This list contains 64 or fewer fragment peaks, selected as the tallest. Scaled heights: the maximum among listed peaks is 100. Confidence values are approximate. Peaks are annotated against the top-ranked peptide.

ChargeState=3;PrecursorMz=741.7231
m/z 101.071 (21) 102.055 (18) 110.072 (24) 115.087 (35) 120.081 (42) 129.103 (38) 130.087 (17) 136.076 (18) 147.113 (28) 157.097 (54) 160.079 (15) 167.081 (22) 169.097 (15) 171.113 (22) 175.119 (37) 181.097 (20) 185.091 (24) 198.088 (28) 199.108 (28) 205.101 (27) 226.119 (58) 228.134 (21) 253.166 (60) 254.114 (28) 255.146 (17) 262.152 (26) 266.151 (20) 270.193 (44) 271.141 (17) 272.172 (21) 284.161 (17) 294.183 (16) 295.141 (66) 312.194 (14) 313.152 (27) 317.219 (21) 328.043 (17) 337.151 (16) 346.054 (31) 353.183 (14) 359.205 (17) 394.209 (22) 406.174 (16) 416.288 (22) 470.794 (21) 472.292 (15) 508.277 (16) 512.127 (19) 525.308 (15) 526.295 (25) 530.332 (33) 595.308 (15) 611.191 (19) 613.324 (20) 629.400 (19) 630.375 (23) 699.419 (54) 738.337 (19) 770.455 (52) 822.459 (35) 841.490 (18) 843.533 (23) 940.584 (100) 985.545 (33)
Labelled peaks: 175.119 is y1 +R, 272.172 is y2 +P, 359.205 is y3 +S, 472.292 is y4 +L, 699.419 is y7 +GGL, 770.455 is y8 +A, 841.490 is y9 +A, 985.545 is y11 +GS, 270.193 is b2 +LR, 255.146 is y2-17, 228.134 is y4-17(2+), 253.166 is b2-17, 630.375 is b6-98
Potential peptides:
#1 LRPPPS(ph)PALSAAGSAAGGLLSPR - moderate
#2 LRPPPSPALS(ph)AAGSAAGGLLSPR - very weak
These differ only in where the modification sits.
From protein: Uncharacterized protein (NCU03458, Q1K4U3) | Protein positions: 843-865 | Organism: Neurospora crassa | Observed mass: 2222.147 Da

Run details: The biological material was derived from Neurospora crassa. Sample conditions: strain: FGSC 2489; genotype: wild type; medium: Vogel's salts, pre-grown on 2% sucrose; treatment: D-glucose; dose: 2 mM; time: 2 minute; extract: IMAC phosphopeptide enrichment. Peptides were produced with trypsin as the protease. The instrument was Q Exactive.